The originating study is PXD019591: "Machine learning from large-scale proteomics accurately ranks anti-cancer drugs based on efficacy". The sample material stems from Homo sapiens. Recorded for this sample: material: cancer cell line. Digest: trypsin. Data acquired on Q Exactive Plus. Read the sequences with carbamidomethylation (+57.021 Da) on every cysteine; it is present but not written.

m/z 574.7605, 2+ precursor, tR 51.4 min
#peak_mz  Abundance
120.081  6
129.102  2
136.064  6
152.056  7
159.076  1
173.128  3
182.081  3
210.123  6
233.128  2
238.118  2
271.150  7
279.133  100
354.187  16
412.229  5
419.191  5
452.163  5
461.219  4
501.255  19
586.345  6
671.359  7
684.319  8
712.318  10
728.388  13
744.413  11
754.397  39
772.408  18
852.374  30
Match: RNT(ph)FIGTPY, 99%
Mods: phosphorylation on T3
Calculated mass: 1147.5063 Da
Precursor error: +0.1 ppm
Intensity explained: 69%
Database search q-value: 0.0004
Neutral mass: 1147.506 Da
Termini: one end was not made by the enzyme
Stretches of unproven order: R1-N2, F4-I5, G6-T7
Fragment matches:
m/z 120.081: imm F
m/z 159.076: int GT
m/z 182.081: y1
m/z 271.150: b2
m/z 279.133: y2
m/z 354.187: b3-98
m/z 419.191: y4-18
m/z 452.163: b3
m/z 501.255: b4-98
m/z 671.359: b6-98
m/z 684.319: a5
m/z 712.318: b5
m/z 772.408: b7-98
m/z 852.374: b7-18